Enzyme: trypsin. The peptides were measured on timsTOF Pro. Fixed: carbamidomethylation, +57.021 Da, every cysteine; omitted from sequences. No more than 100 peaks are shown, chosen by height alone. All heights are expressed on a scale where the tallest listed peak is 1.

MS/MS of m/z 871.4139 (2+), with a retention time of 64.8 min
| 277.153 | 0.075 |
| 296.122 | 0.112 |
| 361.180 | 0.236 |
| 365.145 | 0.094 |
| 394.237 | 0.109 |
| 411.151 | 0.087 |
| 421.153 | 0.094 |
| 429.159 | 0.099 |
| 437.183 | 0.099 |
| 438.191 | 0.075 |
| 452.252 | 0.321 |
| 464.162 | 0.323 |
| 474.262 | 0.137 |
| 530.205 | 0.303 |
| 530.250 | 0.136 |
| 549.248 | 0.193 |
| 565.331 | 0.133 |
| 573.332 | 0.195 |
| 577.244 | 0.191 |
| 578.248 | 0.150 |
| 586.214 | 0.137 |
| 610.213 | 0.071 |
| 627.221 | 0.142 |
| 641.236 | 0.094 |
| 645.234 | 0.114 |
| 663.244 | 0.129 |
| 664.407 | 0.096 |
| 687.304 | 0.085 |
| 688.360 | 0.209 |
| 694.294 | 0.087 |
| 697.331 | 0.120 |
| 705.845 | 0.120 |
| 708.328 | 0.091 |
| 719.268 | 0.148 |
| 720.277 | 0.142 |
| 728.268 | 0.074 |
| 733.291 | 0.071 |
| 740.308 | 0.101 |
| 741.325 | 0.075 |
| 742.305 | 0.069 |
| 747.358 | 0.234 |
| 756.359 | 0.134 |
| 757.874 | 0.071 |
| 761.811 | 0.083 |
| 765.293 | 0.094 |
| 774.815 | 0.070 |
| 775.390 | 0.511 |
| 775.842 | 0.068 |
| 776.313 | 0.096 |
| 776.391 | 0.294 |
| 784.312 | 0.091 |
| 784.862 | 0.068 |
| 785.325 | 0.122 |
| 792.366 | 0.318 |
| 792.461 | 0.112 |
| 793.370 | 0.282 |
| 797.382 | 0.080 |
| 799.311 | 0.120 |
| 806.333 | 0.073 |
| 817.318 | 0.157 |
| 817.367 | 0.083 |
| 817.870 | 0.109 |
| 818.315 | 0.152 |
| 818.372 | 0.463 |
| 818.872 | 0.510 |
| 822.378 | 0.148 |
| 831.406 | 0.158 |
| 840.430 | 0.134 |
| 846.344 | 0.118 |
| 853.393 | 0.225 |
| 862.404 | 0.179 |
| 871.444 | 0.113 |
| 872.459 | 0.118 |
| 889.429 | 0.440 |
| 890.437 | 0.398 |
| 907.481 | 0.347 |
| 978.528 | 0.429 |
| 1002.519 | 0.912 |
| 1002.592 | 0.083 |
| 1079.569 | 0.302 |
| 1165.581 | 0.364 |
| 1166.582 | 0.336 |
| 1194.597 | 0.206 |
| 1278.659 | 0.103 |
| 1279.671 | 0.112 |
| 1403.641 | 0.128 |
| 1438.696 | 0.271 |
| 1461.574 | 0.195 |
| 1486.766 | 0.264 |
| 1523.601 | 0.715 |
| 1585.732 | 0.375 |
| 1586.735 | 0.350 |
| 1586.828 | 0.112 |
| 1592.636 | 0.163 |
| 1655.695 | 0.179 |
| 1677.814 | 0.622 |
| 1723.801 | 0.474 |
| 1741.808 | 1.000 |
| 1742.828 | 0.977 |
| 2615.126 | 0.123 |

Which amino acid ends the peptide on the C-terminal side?
It is arginine (R).

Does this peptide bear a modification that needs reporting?
Yes, the peptide has oxidation on M3.

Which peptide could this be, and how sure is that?
VGM[Oxidation]CLYLNSDVLGER (prob. 0.99)

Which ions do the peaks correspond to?
m/z 1741.81: parent+
m/z 1002.52: y_9+
m/z 775.39: y_7+
m/z 889.43: y_8+
m/z 890.44: y_8+ iso1
m/z 1585.73: y_13+
m/z 1165.58: y_10+
m/z 1586.74: y_13+ iso1
m/z 1166.58: y_10+ iso1
m/z 464.16: b_4+
m/z 776.39: y_7+ iso1
m/z 1438.70: y_12+
m/z 361.18: y_3+
m/z 853.39: b_7+
m/z 688.36: y_6+
m/z 573.33: y_5+
m/z 549.25: a_5+
m/z 577.24: b_5+
m/z 862.40: parent-H2O++
m/z 578.25: b_5+ iso1
m/z 474.26: y_4+
m/z 1279.67: y_11+ iso1
m/z 1278.66: y_11+
m/z 740.31: b_6+
m/z 437.18: internal CLY
m/z 421.15: internal M[Oxidation]CL
m/z 784.86: y_13-NH3++
Probably mixed in: ETTDTDTADQVIASFK, 2+, precursor 871.41. Ions: y_4+ 452.25, y_5+ 565.33, b_6+ 663.24, y_7+ 792.46, y_8+ 907.48, y_10+ 1079.57, y_11+ 1194.60